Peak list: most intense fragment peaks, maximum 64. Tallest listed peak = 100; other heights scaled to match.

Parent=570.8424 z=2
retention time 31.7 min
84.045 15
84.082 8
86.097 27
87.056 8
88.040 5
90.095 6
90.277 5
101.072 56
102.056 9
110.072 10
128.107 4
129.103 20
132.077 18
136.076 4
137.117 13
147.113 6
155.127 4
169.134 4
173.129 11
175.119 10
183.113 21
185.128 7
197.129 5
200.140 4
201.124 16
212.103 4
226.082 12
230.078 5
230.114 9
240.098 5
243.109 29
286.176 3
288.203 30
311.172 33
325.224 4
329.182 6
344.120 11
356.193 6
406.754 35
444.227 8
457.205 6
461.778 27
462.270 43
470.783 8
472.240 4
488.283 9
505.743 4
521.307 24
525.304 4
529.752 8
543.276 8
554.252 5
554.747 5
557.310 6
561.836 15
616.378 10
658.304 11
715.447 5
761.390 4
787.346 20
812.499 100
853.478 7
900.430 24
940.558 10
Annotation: {"y1": 175.119, "y2": 288.203, "y4": 488.283, "y5": 616.378, "y6": 715.447, "y7": 812.499, "y7++": 406.754, "y8": 940.558, "y8++": 470.783, "y9++": 521.307, "b2": 201.124, "b3": 329.182, "b5": 525.304, "b8": 853.478, "y8-H2O++": 461.778, "y8-NH3++": 462.270, "b2-H2O": 183.113, "b3-H2O": 311.172, "a2": 173.129, "parent-H2O++": 561.836, "internal PV-CO": 169.134, "internal PV": 197.129, "internal KA": 200.140, "internal TQ-H2O": 212.103, "internal TQ": 230.114, "internal PVK": 325.224, "imm. E-H2O": 84.045, "imm. K-NH3": 84.082, "imm. L/I": 86.097, "imm. Q": 101.072, "imm. E": 102.056}
Leading candidate: VTQPVKAELR 99%
Mods: none
Monoisotopic mass: 1139.6663 Da
Explained intensity: 66%
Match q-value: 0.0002
From protein: Serine/threonine-protein phosphatase PP2A 65 kDa regulatory subunit (Pp2A-29B, P36179)
Species: Drosophila melanogaster
Stretches of unproven order: A7-E8

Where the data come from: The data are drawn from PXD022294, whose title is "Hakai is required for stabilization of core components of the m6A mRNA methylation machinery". The material is from Drosophila melanogaster. Sample details: strain: S2R+; material: cells; silac mix: Hakai knockdown (heavy) vs lacZ control knockdown (light), forward. Enzymatic digestion was performed using trypsin. Spectra were acquired by HCD fragmentation; the instrument was Q Exactive Plus.